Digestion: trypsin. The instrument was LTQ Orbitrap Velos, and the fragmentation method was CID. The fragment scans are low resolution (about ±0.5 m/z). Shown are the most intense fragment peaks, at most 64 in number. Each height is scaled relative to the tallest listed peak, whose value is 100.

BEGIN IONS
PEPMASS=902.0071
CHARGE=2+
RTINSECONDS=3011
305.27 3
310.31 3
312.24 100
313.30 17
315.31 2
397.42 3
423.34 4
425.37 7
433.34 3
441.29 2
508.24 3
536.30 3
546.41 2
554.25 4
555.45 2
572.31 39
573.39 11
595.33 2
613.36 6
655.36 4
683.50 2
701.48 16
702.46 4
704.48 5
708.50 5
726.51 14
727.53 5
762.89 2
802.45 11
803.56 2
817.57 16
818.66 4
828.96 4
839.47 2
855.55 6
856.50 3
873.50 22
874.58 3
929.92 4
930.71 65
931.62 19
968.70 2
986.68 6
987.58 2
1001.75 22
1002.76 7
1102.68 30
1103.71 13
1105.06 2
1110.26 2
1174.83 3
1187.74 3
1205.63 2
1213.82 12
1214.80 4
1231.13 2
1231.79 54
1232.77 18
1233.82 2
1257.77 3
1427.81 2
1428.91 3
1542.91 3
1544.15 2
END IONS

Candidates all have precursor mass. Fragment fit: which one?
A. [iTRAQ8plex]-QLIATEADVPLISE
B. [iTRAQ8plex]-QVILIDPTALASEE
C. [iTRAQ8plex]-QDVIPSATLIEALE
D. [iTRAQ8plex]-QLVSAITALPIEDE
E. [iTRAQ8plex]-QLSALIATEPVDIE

Choice E, [iTRAQ8plex]-QLSALIATEPVDIE. Matches (b and y ions) = 3 for A, 3 for B, 2 for C, 4 for D and 16 for E.

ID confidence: very high, 99%
Explained peaks:
433.34 → b1
546.41 → b2
554.25 → y5-H2O
572.31 → y5
573.39 → y5 iso1
701.48 → y6
702.46 → y6 iso1
704.48 → b4
802.45 → y7
803.56 → y7 iso1
817.57 → b5
818.66 → b5 iso1
855.55 → y8-H2O
856.50 → y8-H2O iso1
873.50 → y8
874.58 → y8 iso1
930.71 → b6
931.62 → b6 iso1
986.68 → y9
987.58 → y9 iso1
1001.75 → b7
1002.76 → b7 iso1
1102.68 → b8
1103.71 → b8 iso1
1213.82 → b9-H2O
1231.79 → b9
1232.77 → b9 iso1
1257.77 → y12
1427.81 → b11
1542.91 → b12